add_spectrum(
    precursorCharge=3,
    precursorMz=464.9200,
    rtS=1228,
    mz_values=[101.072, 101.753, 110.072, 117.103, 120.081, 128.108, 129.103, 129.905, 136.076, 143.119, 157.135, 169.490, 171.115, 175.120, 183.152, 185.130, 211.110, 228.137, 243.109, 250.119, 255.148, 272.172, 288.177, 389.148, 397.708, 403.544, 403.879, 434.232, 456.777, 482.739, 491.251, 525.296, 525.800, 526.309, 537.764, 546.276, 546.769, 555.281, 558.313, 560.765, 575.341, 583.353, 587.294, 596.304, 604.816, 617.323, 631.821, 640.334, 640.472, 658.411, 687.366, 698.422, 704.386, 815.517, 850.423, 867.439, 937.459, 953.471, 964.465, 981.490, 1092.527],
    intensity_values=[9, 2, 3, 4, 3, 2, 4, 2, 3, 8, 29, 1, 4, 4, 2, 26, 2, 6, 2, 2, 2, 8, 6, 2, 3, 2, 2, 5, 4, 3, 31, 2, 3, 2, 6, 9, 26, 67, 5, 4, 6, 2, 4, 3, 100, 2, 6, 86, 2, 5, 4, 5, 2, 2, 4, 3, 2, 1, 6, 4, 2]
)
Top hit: LAVQNYEFRPR, near certain, 99%
Chemical formula: C63H97N19O17 | Precursor mass error: +5.2 ppm | Matched intensity: 87% | Bond coverage: 9 of 10 | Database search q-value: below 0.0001 | Protein match: diguanylate cyclase (C3Y92_13185, A0A4P6HVH0) | Observed mass: 1391.738 Da | Residues the ladder does not order: F8-R9
Peak assignments: y9(2+) at 604.816; y10(2+) at 640.334; y8(2+) at 555.281; y7(2+) at 491.251; a2 at 157.135; y8-17(2+) at 546.769; b2 at 185.130; y8-18(2+) at 546.276; imm. Q at 101.072; y2 at 272.172; int. AV-28 at 143.119; y7-17 at 964.465; y4 at 575.341; y4(2+) at 288.177; y10-17(2+) at 631.821; int. VQ at 228.137; y6(2+) at 434.232; y4-17 at 558.313; y1 at 175.120; y5-17 at 687.366; int. AV at 171.115; y7 at 981.490; y6-17 at 850.423; imm. Y at 136.076; y9-17(2+) at 596.304; y7-17(2+) at 482.739; imm. F at 120.081; y6 at 867.439; y5 at 704.386; y8-17 at 1092.527; y2-17 at 255.148; int. QN at 243.109; y9(3+) M+1 at 403.879; b5 at 526.309; y9(3+) at 403.544

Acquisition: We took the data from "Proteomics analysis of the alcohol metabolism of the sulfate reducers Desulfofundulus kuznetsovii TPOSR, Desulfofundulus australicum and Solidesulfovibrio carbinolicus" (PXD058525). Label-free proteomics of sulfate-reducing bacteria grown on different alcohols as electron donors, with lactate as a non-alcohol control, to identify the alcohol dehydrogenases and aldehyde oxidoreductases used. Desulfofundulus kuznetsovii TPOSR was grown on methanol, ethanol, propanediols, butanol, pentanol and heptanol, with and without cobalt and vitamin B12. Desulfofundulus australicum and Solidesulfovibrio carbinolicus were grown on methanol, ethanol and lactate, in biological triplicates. Sample conditions: material: cells; genotype: wild type; treatment: electron donor: ethanol; dose: 20 mM; medium: sulfate basal medium with cobalt and vitamin B12; time: mid-exponential phase. Enzyme: trypsin. Spectra from Orbitrap Exploris 480, fragmentation method HCD.